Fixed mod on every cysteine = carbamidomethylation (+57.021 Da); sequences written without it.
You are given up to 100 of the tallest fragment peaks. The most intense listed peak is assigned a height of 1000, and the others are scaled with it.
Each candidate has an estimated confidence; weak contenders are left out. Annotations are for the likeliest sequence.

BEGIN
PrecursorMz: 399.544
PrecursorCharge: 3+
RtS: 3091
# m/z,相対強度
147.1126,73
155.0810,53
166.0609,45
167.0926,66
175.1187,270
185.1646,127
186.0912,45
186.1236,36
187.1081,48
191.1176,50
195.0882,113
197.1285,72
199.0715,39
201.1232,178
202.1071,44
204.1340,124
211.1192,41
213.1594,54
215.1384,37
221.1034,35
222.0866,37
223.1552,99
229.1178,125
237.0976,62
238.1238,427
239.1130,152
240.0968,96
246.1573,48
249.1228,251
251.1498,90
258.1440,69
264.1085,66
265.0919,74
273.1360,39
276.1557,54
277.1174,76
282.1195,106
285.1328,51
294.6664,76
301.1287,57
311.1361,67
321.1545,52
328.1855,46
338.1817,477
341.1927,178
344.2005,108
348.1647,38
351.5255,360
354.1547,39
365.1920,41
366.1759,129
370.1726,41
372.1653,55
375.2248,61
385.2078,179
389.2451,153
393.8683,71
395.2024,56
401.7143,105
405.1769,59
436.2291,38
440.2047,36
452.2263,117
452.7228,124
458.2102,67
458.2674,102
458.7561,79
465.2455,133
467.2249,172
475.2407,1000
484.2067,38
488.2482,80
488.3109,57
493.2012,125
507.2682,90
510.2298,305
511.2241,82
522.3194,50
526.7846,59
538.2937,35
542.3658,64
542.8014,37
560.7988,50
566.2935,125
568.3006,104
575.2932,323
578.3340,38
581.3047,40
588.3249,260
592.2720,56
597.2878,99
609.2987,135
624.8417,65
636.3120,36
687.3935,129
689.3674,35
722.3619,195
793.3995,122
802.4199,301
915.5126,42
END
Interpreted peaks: {"y3+": 475.2407, "y2+": 338.1817, "y3++": 238.1238, "y8+++": 351.5255, "b4+": 510.2298, "y6+": 802.4199, "y1+": 175.1187, "y4+": 588.3249, "b5+": 609.2987, "HIDV internal": 465.2455, "HID internal": 366.1759, "y5+": 687.3935, "y5++": 344.2005, "b2+": 282.1195, "y6++": 401.7143, "y4++": 294.6664, "p-NH3+++": 393.8683, "y3-NH3+": 458.2102, "b2-H2O+": 264.1085, "y8++": 526.7846, "b3+": 395.2024, "y2-NH3+": 321.1545, "IDV internal": 328.1855, "y7+": 915.5126, "a5+": 581.3047}
Candidate peptides:
1. (carb)-THIDVIHYR - 0.99
Modifications: carbamylation on the N-terminus | Molecular formula: C53H81N17O15 | Monoisotopic mass: 1195.6098 Da | Protein match: DNA replication licensing factor MCM4 (MCM4, P33991) | Position in protein: 414-422 | Measured neutral mass: 1195.610 Da | Order taken from the database: none

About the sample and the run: The sample was taken from Homo sapiens. Protein digestion was performed with trypsin. Fragmentation type: HCD.